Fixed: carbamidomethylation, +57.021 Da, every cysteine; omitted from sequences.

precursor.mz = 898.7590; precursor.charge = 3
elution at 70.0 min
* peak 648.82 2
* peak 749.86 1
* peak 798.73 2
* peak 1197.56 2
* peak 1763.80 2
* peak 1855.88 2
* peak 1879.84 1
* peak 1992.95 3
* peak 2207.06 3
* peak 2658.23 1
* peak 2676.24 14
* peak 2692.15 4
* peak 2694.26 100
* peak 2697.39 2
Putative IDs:
#1 EGDSVTLHTDLTEVHEDDVIQWR: 0.90
Mods: none
Calculated mass: 2693.2569 Da
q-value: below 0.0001
Neutral mass: 2693.255 Da
Order not shown by the fragments: E1-V5, T6-L7, T9-E13, H15-E16, D17-R23
Assignments: 2694.26 is parent, 1992.95 is y16, 2207.06 is y18, 1197.56 is y9, 1763.80 is b16, 1855.88 is y15, 648.82 is y10²⁺

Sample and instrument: Digestion: trypsin. MS/MS acquired on timsTOF Pro.